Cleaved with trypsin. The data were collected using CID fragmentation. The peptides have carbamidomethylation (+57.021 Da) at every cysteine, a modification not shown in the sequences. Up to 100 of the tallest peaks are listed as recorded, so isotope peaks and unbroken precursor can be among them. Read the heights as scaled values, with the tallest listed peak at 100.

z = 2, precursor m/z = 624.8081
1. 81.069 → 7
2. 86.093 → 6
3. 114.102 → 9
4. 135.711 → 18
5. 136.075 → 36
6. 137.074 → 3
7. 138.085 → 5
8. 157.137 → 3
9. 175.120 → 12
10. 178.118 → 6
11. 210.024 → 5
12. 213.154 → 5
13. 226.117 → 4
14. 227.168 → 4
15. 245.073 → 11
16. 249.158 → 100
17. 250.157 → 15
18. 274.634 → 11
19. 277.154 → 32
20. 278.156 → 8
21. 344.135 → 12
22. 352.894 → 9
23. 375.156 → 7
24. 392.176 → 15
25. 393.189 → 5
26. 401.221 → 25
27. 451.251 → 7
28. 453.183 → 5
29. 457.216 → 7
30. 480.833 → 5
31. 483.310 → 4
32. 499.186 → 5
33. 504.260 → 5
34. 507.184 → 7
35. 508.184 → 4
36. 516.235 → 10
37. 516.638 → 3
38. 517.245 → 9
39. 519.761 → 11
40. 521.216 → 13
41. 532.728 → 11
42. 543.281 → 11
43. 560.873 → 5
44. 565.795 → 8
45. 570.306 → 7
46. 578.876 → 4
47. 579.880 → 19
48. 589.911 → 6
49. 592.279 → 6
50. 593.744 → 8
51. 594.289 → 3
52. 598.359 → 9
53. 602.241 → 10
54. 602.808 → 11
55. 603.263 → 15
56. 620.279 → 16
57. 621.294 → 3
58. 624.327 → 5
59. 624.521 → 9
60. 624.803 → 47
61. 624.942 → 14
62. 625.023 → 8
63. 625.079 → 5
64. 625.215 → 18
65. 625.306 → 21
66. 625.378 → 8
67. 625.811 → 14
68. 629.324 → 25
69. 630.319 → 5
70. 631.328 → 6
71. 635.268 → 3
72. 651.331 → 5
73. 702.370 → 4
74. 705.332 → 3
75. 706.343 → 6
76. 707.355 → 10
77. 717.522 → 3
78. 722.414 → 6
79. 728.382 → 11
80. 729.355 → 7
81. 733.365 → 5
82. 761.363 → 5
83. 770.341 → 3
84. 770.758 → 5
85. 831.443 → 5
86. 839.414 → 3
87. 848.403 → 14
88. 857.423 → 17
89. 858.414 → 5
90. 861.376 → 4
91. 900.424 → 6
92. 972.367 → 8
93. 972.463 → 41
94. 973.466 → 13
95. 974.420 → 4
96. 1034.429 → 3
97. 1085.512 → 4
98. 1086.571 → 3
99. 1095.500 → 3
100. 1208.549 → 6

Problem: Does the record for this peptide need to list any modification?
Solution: No, none.

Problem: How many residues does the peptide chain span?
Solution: It contains 10 residues.

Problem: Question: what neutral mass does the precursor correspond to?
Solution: 1247.602 Da, found by subtracting 1.00728 from the m/z and multiplying the difference by 2.

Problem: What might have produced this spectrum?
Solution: YLDEVLDPER (prob. 0.99)

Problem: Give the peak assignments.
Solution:
y1	175.120
y3	401.221
y4	516.235
y5	629.324
y6	728.382
y7	857.423
y8	972.463
y9²⁺	543.281
b2	277.154
b3	392.176
b4	521.216
b5	620.279
b6	733.365
b7	848.403
y7-H2O	839.414
a2	249.158
parent²⁺	624.803
imm. Y	136.075
b2+i	278.156
y8+i	973.466

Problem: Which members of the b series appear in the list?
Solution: b2, b3, b4, b5, b6 and b7.

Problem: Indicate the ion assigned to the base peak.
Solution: Ion: a2. m/z: 249.158. Corresponds to the first 2 residues (YL), charge 1+, minus CO.